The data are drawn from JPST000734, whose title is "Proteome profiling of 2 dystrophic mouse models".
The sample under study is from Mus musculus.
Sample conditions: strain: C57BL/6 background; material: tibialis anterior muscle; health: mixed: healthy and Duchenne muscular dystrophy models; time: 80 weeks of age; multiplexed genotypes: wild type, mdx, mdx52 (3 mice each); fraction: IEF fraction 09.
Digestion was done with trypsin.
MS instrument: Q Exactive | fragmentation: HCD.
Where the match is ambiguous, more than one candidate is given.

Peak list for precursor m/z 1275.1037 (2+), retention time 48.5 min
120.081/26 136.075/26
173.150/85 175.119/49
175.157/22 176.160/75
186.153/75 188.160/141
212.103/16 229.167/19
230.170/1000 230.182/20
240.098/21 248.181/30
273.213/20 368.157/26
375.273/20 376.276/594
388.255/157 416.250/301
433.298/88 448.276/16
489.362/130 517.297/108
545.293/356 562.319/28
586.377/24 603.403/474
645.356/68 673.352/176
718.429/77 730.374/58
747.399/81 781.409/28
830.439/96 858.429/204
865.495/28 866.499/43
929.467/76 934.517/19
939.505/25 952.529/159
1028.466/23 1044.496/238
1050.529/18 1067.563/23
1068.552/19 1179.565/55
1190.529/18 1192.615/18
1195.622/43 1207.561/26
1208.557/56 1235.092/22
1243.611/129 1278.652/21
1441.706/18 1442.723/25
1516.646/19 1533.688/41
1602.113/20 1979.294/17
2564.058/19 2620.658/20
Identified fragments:
376.276  y1 +K(tmt)
489.362  y2 +I
603.403  y3 +N
718.429  y4 +D
865.495  y5 +F
952.529  y6 +S
1067.563  y7 +D
1195.622  y9 +GA
416.250  b1 +(tmt)-W
545.293  b2 +E
673.352  b3 +Q
730.374  b4 +G
858.429  b5 +Q
929.467  b6 +A
1044.496  b7 +D
1207.561  b8 +Y
586.377  y3-17
934.517  y6-18
1050.529  y7-17
1278.652  y10-64
1190.529  b8-17
1533.688  b12-64
388.255  a1
517.297  a2
645.356  a3
830.439  a5
1179.565  a8
120.081  imm(F)
136.075  imm(Y)
230.170  whole tag
First choice: (tmt)-WEQGQADYM(ox)GADSFDNIK(tmt) [99%]
Mods: a TMT 6/10/11-plex tag on the N-terminus, oxidation on M9 and a TMT 6/10/11-plex tag on K18
Molecular formula: C106[13C]8H167N25[15N]2O37S
Calculated mass: 2548.1946 Da
Matched intensity: 78%
Backbone bonds with an ion: 16 of 17
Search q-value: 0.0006
Order not shown by the fragments: G10-A11